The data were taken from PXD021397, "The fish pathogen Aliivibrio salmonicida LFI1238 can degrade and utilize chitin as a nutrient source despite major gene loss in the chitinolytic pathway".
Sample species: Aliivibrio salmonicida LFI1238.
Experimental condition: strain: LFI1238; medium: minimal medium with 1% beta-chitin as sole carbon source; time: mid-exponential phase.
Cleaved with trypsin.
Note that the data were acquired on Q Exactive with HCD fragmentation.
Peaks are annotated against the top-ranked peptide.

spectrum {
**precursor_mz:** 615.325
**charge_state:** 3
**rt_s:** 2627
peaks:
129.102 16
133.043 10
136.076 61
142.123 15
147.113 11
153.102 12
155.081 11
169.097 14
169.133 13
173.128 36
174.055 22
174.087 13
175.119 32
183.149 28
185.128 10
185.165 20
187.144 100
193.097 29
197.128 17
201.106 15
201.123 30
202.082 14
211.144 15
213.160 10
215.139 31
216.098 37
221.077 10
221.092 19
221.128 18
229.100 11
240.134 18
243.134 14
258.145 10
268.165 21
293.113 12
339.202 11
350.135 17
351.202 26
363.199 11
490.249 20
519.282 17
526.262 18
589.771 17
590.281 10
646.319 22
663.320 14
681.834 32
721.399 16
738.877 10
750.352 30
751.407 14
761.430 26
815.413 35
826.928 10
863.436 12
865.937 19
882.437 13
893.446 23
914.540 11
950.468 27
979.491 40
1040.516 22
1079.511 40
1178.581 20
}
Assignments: 175.119: y1 | 187.144: a2 | 197.128: b2-H2O | 215.139: b2 | 268.165: int. GPL | 339.202: int. GPLA | 351.202: b4-H2O | 519.282: y4 | 589.771: y11++ | 646.319: y12++ | 681.834: y13++ | 815.413: y16++ | 865.937: y17++
Peptide: LTGPLAIVMGAEGDGMRR
Match confidence: fairly high, 90%
Chemical formula: C77H134N24O24S2
Bond coverage: 7 of 17
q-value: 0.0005
Species: Aliivibrio salmonicida
Measured neutral mass: 1842.953 Da
Order not fixed by the main ion series: G3-L5, V8-D14, G15-R17
Probable co-eluting peptide: LSGYELVESLSHYSTR, 3+, precursor 614.31. Ions: 201.123: b2 | 258.145: b3 | 363.199: y3 | 526.262: y4 | 663.320: y5 | 750.352: y6 | 863.436: y7 | 950.468: y8 | 1079.511: y9 | 1178.581: y10